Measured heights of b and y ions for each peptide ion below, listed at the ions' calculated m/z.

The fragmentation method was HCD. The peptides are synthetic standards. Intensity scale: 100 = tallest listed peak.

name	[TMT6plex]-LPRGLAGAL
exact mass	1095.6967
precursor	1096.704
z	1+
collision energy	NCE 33
n	m/z (Th)	norm. int.	label
1	343.2543	100	b1+
2	754.4570	86	y8+
3	596.4081	66	b3+
4	965.6094	24	b8+
5	653.4296	12	b4+
6	837.5508	9	b6+
7	894.5723	9	b7+
8	766.5137	7	b5+
9	657.4042	4	y7+

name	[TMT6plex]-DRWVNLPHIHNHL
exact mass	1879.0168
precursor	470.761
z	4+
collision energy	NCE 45
n	m/z (Th)	norm. int.	label
1	450.7481	100	b5++
2	507.2901	39	b6++
3	555.8165	32	b7++
4	251.1528	24	b2++
5	345.1971	21	b1+
6	624.3459	20	b8++
7	269.1608	18	y2+
8	900.4889	13	b5+
9	393.7266	11	b4++
10	132.1019	7	y1+
11	383.2037	6	y3+
12	344.1924	5	b3++
13	520.2626	5	y4+
14	1013.5730	5	b6+
15	260.6350	4	y4++
16	501.2982	3	b2+
17	416.5664	2	b8+++
18	633.3467	2	y5+
19	786.4460	2	b4+
20	680.8880	1	b9++
21	687.3776	1	b3+
22	770.4056	1	y6+

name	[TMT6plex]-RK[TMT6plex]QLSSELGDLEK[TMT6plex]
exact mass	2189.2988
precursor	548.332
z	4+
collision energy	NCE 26
n	m/z (Th)	norm. int.	label
1	524.9752	100	b10+++
2	786.9591	90	b10++
3	505.3183	67	y2+
4	376.2757	46	y1+
5	562.6699	36	b11+++
6	605.6841	26	b12+++
7	729.4457	16	b9++
8	618.4024	14	y3+
9	644.3929	14	b7++
10	843.5012	14	b11++
11	467.6257	13	b8+++
12	700.9349	13	b8++
13	486.6329	12	b9+++
14	429.9310	11	b7+++
15	309.7048	10	y3++
16	790.4508	7	y5+
17	733.4293	4	y4+
18	253.1628	1	y2++

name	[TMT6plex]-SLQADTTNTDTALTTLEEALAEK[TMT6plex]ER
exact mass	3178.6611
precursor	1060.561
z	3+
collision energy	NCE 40
n	m/z (Th)	norm. int.	label
1	744.4089	100	b5+
2	558.3448	73	b3+
3	845.4566	51	b6+
4	946.5043	46	b7+
5	629.3820	40	b4+
6	1045.6204	39	y7+
7	175.1190	38	y1+
8	430.2863	37	b2+
9	317.2022	36	b1+
10	1303.7056	32	y9+
11	1060.5472	31	b8+
12	1174.6630	27	y8+
13	1517.8373	25	y11+
14	1618.8849	25	y12+
15	661.4194	23	y3+
16	1276.6218	21	b10+
17	1416.7896	21	y10+
18	861.4991	19	y5+
19	974.5832	16	y6+
20	1377.6696	11	b11+
21	790.4620	10	y4+
22	523.3138	9	y7++
23	1731.9690	9	y13+
24	304.1616	7	y2+
25	331.2133	7	y3++
26	1161.5948	7	b9+
27	1448.7067	7	b12+
28	759.4222	5	y11++

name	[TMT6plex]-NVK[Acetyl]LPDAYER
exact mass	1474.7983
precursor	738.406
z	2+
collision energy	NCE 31
n	m/z (Th)	norm. int.	label
1	538.2620	100	y4+
2	726.4711	61	b4+
3	613.3871	49	b3+
4	175.1190	43	y1+
5	938.5508	35	b6+
6	344.2131	34	b1+
7	443.2816	26	b2+
8	750.3417	26	y6+
9	1033.5312	15	y8+
10	863.4258	12	y7+
11	1009.5880	7	b7+
12	1132.5997	7	y9+
13	1301.6938	5	b9+
14	304.1616	3	y2+
15	467.2249	3	y3+
16	469.7791	2	b6++
17	653.2889	2	y5+
18	1172.6512	2	b8+
19	505.2976	1	b7++

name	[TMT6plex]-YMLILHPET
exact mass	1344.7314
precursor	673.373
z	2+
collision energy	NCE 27
n	m/z (Th)	norm. int.	label
1	863.5262	100	b5+
2	346.1609	98	y3+
3	1000.5851	70	b6+
4	613.8439	41	b8++
5	500.7962	40	b6++
6	750.4421	34	b4+
7	637.3581	13	b3+
8	483.2198	10	y4+
9	524.2740	4	b2+
10	549.3226	4	b7++
11	249.1081	3	y2+
12	393.2336	2	b1+
13	596.3038	2	y5+
14	953.5125	1	y8+

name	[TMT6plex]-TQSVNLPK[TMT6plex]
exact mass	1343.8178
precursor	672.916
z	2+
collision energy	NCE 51
n	m/z (Th)	norm. int.	label
1	546.3085	100	b3+
2	473.3285	92	y2+
3	459.2765	74	b2+
4	331.2179	73	b1+
5	759.4199	44	b5+
6	376.2757	41	y1+
7	645.3769	34	b4+
8	586.4125	2	y3+

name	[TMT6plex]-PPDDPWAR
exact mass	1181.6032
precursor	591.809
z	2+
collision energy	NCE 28
n	m/z (Th)	norm. int.	label
1	529.2881	100	y4+
2	654.3297	83	b4+
3	539.3027	14	b3+
4	644.3151	9	y5+
5	175.1190	6	y1+
6	751.3824	2	b5+
7	856.3948	2	y7+
8	1008.4988	2	b7+
9	937.4617	1	b6+

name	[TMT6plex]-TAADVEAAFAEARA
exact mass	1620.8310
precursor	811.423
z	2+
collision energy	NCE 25
n	m/z (Th)	norm. int.	label
1	588.3190	100	b4+
2	317.1932	85	y3+
3	1034.5265	54	y10+
4	1305.6525	34	b11+
5	816.4301	32	b6+
6	806.4155	30	y8+
7	1291.6277	27	y13+
8	331.2179	25	b1+
9	402.2550	23	b2+
10	1149.5535	21	y11+
11	958.5043	17	b8+
12	687.3875	15	b5+
13	473.2921	14	b3+
14	887.4672	14	b7+
15	935.4581	14	y9+
16	735.3784	13	y7+
17	1220.5906	13	y12+
18	1105.5728	12	b9+
19	1176.6099	11	b10+
20	517.2729	7	y5+

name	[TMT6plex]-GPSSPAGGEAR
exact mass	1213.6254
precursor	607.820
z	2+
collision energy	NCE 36
n	m/z (Th)	norm. int.	label
1	246.1561	100	y2+
2	969.4839	51	b9+
3	175.1190	50	y1+
4	287.1917	40	b1+
5	558.3085	38	b4+
6	928.4483	28	y10+
7	657.3315	24	y7+
8	840.4413	22	b8+
9	726.3984	21	b6+
10	1040.5210	14	b10+
11	471.2765	13	b3+
12	783.4199	9	b7+
13	744.3635	8	y8+
14	831.3955	6	y9+

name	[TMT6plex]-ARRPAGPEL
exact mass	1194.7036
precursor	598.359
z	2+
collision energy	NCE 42
n	m/z (Th)	norm. int.	label
1	532.8118	100	b8++
2	358.1973	46	y3+
3	583.3086	41	y6+
4	419.7641	24	b6++
5	468.2905	22	b7++
6	391.2534	21	b5++
7	415.2187	21	y4+
8	739.4097	21	y7+
9	457.3084	18	b2+
10	613.4095	18	b3+
11	301.2073	16	b1+
12	132.1019	10	y1+
13	448.2591	7	y8++
14	261.1445	6	y2+
15	895.5108	6	y8+
16	355.7348	4	b4++
17	486.2558	3	y5+